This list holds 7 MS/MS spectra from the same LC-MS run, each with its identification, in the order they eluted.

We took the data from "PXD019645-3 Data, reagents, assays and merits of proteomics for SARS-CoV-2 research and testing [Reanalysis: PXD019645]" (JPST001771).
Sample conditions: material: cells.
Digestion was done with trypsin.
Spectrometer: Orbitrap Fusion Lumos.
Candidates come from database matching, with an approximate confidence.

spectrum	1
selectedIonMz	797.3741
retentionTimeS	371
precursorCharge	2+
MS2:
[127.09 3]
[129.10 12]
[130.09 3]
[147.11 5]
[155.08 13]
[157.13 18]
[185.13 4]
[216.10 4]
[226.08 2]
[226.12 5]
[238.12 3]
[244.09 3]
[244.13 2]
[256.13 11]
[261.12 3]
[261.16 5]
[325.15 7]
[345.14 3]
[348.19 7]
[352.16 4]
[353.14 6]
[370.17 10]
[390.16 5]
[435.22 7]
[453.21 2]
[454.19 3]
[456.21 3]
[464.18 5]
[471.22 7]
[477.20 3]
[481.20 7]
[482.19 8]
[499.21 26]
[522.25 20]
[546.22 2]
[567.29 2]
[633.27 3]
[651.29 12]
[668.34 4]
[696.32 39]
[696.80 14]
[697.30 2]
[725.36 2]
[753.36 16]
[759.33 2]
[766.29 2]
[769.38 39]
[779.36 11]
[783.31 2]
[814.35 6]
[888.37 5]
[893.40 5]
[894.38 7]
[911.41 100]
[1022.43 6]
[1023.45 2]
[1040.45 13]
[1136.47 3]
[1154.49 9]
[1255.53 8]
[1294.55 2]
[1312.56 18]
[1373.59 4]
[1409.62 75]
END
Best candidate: ALPGTNEPYESSSNK
Chance of being right: 0.99
Elemental formula: C67H104N18O27
Calculated mass: 1592.7318 Da
Precursor mass error: +1.1 ppm
Bonds covered: 13 of 14
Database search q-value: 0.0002
Annotated peaks:
* 147.11 = y1
* 261.16 = y2
* 348.19 = y3
* 435.22 = y4
* 522.25 = y5
* 651.29 = y6
* 814.35 = y7
* 911.41 = y8
* 456.21 = y8++
* 1040.45 = y9
* 1154.49 = y10
* 1255.53 = y11
* 1312.56 = y12
* 1409.62 = y13
* 185.13 = b2
* 129.10 = y1-H2O
* 130.09 = y1-NH3
* 244.13 = y2-NH3
* 893.40 = y8-H2O
* 894.38 = y8-NH3
* 1022.43 = y9-H2O
* 1136.47 = y10-H2O
* 1294.55 = y12-H2O
* 696.80 = y13-NH3++
* 157.13 = a2
* 127.09 = internal PG-CO
* 155.08 = internal PG
* 216.10 = internal TN
* 226.08 = internal NE-H2O
* 238.12 = internal PGT-H2O
* 244.09 = internal NE
* 256.13 = internal PGT
* 261.12 = internal PY
* 345.14 = internal TNE
* 370.17 = internal PGTN
* 390.16 = internal EPY
* 477.20 = internal PYES
* 499.21 = internal PGTNE

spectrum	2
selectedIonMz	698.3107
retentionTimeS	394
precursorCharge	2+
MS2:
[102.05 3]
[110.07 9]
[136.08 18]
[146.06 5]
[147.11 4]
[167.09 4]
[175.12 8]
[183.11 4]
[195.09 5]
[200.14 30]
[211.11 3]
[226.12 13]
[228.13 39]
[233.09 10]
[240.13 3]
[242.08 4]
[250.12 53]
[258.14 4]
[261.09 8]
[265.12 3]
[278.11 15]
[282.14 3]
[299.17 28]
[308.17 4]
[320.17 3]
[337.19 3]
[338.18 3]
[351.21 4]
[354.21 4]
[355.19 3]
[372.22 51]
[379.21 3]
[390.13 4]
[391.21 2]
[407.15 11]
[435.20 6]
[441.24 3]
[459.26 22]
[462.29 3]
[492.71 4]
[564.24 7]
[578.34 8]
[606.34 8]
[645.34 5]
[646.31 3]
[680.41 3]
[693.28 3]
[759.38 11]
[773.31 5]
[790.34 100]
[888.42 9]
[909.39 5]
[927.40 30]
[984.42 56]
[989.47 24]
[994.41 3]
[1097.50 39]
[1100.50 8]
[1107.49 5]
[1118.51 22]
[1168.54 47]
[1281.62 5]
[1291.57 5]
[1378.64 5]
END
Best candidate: NYETENWSPQK
Chance of being right: 0.99
Elemental formula: C61H86N16O22
Calculated mass: 1394.6103 Da
Precursor mass error: -2.4 ppm
Bonds covered: 8 of 10
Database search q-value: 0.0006
Annotated peaks:
* 147.11 = y1
* 372.22 = y3
* 459.26 = y4
* 645.34 = y5
* 759.38 = y6
* 888.42 = y7
* 989.47 = y8
* 1118.51 = y9
* 278.11 = b2
* 407.15 = b3
* 258.14 = y2-NH3
* 354.21 = y3-H2O
* 355.19 = y3-NH3
* 1100.50 = y9-H2O
* 261.09 = b2-NH3
* 390.13 = b3-NH3
* 250.12 = a2
* 102.05 = Imm-E
* 136.08 = Imm-Y

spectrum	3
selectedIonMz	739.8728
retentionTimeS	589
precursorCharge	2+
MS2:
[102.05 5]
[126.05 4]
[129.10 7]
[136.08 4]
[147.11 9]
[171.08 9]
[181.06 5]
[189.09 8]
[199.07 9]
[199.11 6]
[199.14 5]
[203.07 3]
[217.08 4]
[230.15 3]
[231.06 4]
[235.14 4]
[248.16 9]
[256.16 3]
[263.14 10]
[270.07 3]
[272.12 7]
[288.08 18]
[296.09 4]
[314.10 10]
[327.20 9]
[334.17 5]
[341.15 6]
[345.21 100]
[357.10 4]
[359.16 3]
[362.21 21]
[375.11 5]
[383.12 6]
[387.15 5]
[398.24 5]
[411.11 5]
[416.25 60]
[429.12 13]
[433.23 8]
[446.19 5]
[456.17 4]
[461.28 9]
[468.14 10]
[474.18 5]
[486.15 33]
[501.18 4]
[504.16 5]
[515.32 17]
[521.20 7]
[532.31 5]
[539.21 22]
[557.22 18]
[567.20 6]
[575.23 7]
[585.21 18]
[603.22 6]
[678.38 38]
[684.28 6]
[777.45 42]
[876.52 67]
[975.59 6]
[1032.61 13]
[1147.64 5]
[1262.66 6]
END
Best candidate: ESDDGVVVYVAPTK
Chance of being right: 0.99
Elemental formula: C65H103N15O24
Calculated mass: 1477.7300 Da
Precursor mass error: +0.7 ppm
Bonds covered: 12 of 13
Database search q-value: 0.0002
Annotated peaks:
* 147.11 = y1
* 248.16 = y2
* 345.21 = y3
* 416.25 = y4
* 515.32 = y5
* 678.38 = y6
* 777.45 = y7
* 876.52 = y8
* 975.59 = y9
* 1032.61 = y10
* 1147.64 = y11
* 1262.66 = y12
* 217.08 = b2
* 504.16 = b5
* 603.22 = b6
* 129.10 = y1-H2O
* 230.15 = y2-H2O
* 327.20 = y3-H2O
* 398.24 = y4-H2O
* 199.07 = b2-H2O
* 314.10 = b3-H2O
* 429.12 = b4-H2O
* 486.15 = b5-H2O
* 585.21 = b6-H2O
* 684.28 = b7-H2O
* 102.05 = a1
* 189.09 = a2
* 575.23 = a6
* 199.11 = internal PT
* 199.14 = internal VV
* 203.07 = internal SD
* 231.06 = internal DD
* 235.14 = internal VY-CO
* 256.16 = internal GVV
* 263.14 = internal VY
* 272.12 = internal DGV
* 288.08 = internal DDG
* 334.17 = internal YVA
* 362.21 = internal VVY
* 375.11 = internal SDDG
* 387.15 = internal DDGV
* 461.28 = internal VVVY
* 136.08 = Imm-Y

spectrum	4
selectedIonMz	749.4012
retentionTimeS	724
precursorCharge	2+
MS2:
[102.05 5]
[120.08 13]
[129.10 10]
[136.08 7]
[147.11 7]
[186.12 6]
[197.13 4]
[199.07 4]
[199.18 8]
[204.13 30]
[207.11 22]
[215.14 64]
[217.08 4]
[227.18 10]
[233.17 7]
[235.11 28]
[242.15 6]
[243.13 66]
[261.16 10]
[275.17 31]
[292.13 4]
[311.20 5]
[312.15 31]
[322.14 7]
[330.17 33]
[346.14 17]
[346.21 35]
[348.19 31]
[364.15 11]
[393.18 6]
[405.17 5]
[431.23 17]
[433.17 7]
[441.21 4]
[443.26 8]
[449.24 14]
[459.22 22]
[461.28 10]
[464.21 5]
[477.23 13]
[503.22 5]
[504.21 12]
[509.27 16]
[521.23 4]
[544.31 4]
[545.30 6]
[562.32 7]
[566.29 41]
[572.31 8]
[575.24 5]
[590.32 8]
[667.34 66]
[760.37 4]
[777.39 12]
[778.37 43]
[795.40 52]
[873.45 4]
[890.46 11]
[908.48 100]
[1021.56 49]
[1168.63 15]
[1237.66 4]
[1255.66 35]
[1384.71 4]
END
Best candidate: LESFLLQTGYAAGK
Chance of being right: 0.99
Elemental formula: C69H108N16O21
Calculated mass: 1496.7875 Da
Precursor mass error: +0.2 ppm
Bonds covered: 13 of 13
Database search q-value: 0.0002
Annotated peaks:
* 147.11 = y1
* 204.13 = y2
* 275.17 = y3
* 346.21 = y4
* 509.27 = y5
* 566.29 = y6
* 667.34 = y7
* 795.40 = y8
* 908.48 = y9
* 1021.56 = y10
* 1168.63 = y11
* 1255.66 = y12
* 1384.71 = y13
* 243.13 = b2
* 330.17 = b3
* 477.23 = b4
* 590.32 = b5
* 129.10 = y1-H2O
* 186.12 = y2-H2O
* 777.39 = y8-H2O
* 778.37 = y8-NH3
* 1237.66 = y12-H2O
* 312.15 = b3-H2O
* 459.22 = b4-H2O
* 572.31 = b5-H2O
* 215.14 = a2
* 449.24 = a4
* 562.32 = a5
* 199.07 = internal ES-H2O
* 199.18 = internal LL-CO
* 207.11 = internal SF-CO
* 217.08 = internal ES
* 227.18 = internal LL
* 233.17 = internal FL-CO
* 235.11 = internal SF
* 242.15 = internal LQ
* 261.16 = internal FL
* 292.13 = internal GYA
* 322.14 = internal TGY
* 346.14 = internal ESF-H2O
* 348.19 = internal SFL
* 364.15 = internal ESF
* 393.18 = internal TGYA
* 461.28 = internal SFLL
* 102.05 = Imm-E
* 120.08 = Imm-F
* 136.08 = Imm-Y

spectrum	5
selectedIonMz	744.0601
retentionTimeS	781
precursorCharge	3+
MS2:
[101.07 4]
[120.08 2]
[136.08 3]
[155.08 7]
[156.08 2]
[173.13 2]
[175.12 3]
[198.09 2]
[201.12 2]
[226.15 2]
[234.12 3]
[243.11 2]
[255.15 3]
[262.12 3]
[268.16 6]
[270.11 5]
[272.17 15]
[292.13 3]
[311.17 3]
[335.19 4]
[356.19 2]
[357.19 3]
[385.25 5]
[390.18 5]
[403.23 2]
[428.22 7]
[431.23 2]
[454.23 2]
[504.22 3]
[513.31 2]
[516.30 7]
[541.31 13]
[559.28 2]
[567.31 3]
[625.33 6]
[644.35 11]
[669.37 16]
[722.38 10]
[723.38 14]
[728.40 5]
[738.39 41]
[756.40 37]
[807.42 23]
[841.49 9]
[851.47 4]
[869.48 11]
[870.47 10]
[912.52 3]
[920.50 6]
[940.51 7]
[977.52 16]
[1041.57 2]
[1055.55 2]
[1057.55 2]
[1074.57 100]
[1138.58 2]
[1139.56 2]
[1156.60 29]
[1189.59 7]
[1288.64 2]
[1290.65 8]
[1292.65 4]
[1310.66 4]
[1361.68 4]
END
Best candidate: RAEALQSIATDPGLYQMLPR
Chance of being right: 0.99
Elemental formula: C97H160N28O30S
Calculated mass: 2229.1576 Da
Precursor mass error: +0.4 ppm
Bonds covered: 17 of 19
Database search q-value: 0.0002
Annotated peaks:
* 175.12 = y1
* 272.17 = y2
* 385.25 = y3
* 516.30 = y4
* 644.35 = y5
* 807.42 = y6
* 920.50 = y7
* 977.52 = y8
* 1074.57 = y9
* 1189.59 = y10
* 1290.65 = y11
* 1361.68 = y12
* 357.19 = b3
* 428.22 = b4
* 541.31 = b5
* 669.37 = b6
* 335.19 = b6++
* 756.40 = b7
* 869.48 = b8
* 940.51 = b9
* 1041.57 = b10
* 1156.60 = b11
* 1310.66 = b13
* 255.15 = y2-NH3
* 1057.55 = y9-NH3
* 851.47 = b8-H2O
* 1138.58 = b11-H2O
* 1139.56 = b11-NH3
* 1292.65 = b13-H2O
* 513.31 = a5
* 728.40 = a7
* 841.49 = a8
* 912.52 = a9
* 738.39 = p-NH3+++
* 155.08 = internal PG
* 173.13 = internal SI-CO
* 201.12 = internal SI
* 268.16 = internal PGL
* 270.11 = internal DPG
* 292.13 = internal YQ
* 431.23 = internal PGLY
* 559.28 = internal PGLYQ
* 101.07 = Imm-Q
* 136.08 = Imm-Y

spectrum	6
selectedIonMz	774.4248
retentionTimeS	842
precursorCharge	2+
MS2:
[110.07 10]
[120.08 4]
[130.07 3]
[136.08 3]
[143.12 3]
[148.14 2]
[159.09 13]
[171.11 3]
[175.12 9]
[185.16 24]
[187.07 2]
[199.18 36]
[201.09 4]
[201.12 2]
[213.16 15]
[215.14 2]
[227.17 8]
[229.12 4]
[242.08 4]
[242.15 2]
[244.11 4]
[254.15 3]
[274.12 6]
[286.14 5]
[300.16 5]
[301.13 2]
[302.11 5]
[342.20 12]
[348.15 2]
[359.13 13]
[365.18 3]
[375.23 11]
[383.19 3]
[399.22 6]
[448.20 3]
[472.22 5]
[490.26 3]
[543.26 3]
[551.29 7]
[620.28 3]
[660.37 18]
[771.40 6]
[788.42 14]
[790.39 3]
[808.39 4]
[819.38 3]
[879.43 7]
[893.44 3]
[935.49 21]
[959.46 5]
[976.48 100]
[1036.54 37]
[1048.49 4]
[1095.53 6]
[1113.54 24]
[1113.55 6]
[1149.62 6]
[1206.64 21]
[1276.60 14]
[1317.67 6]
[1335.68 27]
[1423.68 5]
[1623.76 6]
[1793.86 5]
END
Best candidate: IVEGLTFQGLDSLR
Chance of being right: 0.99
Elemental formula: C69H114N18O22
Calculated mass: 1546.8355 Da
Precursor mass error: -0.3 ppm
Bonds covered: 10 of 13
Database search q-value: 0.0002
Annotated peaks:
* 175.12 = y1
* 375.23 = y3
* 490.26 = y4
* 660.37 = y6
* 788.42 = y7
* 935.49 = y8
* 1036.54 = y9
* 1149.62 = y10
* 1206.64 = y11
* 1335.68 = y12
* 213.16 = b2
* 342.20 = b3
* 399.22 = b4
* 771.40 = y7-NH3
* 1317.67 = y12-H2O
* 185.16 = a2
* 286.14 = internal VEG
* 300.16 = internal EGL
* 120.08 = Imm-F

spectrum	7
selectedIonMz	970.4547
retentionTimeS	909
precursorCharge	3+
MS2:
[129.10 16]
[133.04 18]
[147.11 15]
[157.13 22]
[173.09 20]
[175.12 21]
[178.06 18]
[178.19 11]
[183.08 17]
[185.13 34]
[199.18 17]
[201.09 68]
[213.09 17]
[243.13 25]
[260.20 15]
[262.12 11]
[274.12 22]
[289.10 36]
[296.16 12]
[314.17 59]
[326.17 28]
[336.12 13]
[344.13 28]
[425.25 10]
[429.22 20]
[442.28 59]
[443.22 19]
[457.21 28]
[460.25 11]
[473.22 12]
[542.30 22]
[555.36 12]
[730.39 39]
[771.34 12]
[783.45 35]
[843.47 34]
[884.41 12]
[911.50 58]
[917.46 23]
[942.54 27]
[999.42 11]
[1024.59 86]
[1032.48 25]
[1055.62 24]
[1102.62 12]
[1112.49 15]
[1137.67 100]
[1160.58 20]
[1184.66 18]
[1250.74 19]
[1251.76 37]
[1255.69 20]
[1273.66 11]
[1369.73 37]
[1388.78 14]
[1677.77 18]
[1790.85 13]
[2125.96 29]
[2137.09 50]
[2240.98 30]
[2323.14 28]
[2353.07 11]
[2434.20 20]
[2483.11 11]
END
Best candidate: EALIEIDYGDLC(cam)EDLKDAQAEEEIK
Chance of being right: 0.99
Elemental formula: C124H197N29O49S
Calculated mass: 2908.3536 Da
Precursor mass error: -3.9 ppm
Bonds covered: 13 of 24
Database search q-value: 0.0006
Annotated peaks:
* 147.11 = y1
* 260.20 = y2
* 917.46 = y8
* 1032.48 = y9
* 1160.58 = y10
* 1273.66 = y11
* 1677.77 = y14
* 1790.85 = y15
* 2125.96 = y18
* 2240.98 = y19
* 2483.11 = y21
* 201.09 = b2
* 314.17 = b3
* 129.10 = y1-H2O
* 1112.49 = y19-NH3++
* 183.08 = b2-H2O
* 296.16 = b3-H2O
* 173.09 = a2
* 336.12 = internal DYG
* 133.04 = Imm-C(cam)